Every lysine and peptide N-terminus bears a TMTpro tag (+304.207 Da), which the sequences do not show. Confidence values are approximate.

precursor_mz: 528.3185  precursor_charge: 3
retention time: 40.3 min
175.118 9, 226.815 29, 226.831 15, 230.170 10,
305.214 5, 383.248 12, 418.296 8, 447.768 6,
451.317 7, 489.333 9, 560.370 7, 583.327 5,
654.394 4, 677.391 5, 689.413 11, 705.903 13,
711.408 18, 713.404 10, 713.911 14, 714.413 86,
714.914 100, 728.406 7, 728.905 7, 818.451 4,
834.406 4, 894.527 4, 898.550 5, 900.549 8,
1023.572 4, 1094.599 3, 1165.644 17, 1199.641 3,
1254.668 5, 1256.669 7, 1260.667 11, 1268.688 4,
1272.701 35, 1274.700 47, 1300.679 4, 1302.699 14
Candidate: IAAEEGKTR
Certainty: very high, 99%
Not ruled out: none found
Calculated monoisotopic mass: 1581.9336 Da
Error: +0.1 ppm
Intensity explained: 19%
Residues whose order the peaks leave open: G6-K7
Peak identities:
* 175.12 = y1
* 305.21 = tag ion
* 383.25 = y4^2
* 418.30 = b1
* 447.77 = y5^2
* 489.33 = b2
* 560.37 = b3
* 583.33 = y8^2
* 654.39 = b7^2
* 689.41 = b4
* 818.45 = b5
* 894.53 = y5
* 1023.57 = y6
* 1094.60 = y7
* 1165.64 = y8

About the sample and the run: The peptides result from digestion with trypsin. The data come from Orbitrap Fusion Lumos.